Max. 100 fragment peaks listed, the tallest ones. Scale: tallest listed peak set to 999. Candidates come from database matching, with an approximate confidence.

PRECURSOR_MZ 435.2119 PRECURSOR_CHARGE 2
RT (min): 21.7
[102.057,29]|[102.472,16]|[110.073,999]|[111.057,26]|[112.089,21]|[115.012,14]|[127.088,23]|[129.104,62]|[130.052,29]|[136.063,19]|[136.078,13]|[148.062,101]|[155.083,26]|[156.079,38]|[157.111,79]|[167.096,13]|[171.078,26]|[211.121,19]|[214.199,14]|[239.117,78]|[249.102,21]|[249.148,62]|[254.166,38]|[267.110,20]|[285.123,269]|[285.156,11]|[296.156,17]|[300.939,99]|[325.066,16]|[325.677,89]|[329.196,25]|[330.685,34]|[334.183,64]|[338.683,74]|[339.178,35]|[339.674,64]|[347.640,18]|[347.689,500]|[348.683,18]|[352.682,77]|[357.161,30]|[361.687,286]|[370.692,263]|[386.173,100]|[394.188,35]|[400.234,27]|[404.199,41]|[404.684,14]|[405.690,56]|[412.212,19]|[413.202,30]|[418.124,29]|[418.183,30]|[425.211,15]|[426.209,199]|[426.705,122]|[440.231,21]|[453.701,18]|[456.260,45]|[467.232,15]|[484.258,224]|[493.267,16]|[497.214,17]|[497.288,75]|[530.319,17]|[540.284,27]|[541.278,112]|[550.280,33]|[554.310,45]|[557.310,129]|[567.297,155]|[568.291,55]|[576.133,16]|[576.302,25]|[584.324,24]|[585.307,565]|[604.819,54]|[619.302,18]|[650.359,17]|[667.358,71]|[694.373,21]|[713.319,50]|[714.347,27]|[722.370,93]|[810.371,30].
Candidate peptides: {"RPTETHE": "90%"}
Modified residues: none
Molecular formula: C35H56N12O14
Theoretical neutral mass: 868.4039 Da
Mass error: +6.1 ppm
Share of listed intensity explained: 57%
Measured neutral mass: 868.409 Da
Peptide ends: one end was not made by the enzyme
Matched peaks:
* 102.057 = immonium E
* 110.073 = immonium H
* 112.089 = immonium R-17
* 130.052 = y1-18
* 148.062 = y1
* 211.121 = int(TH-28)
* 239.117 = int(TH)
* 249.102 = y4-18(2+)
* 254.166 = b2
* 267.110 = y2-18
* 285.123 = y2
* 352.682 = b6-18(2+)
* 357.161 = y6(2+)
* 361.687 = b6(2+)
* 386.173 = y3
* 426.209 = p-18(2+)
* 426.705 = p-17(2+)
* 456.260 = a4
* 467.232 = b4-17
* 484.258 = b4
* 557.310 = a5
* 567.297 = b5-18
* 585.307 = b5
* 694.373 = a6
* 713.319 = y6
* 722.370 = b6

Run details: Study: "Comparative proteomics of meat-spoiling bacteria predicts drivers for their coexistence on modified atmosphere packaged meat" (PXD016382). Conditions of this sample: material: bacterial cells; medium: meat simulation medium; time: exponential growth phase. Digestion protease: trypsin. Setup: Q Exactive HF-X, HCD.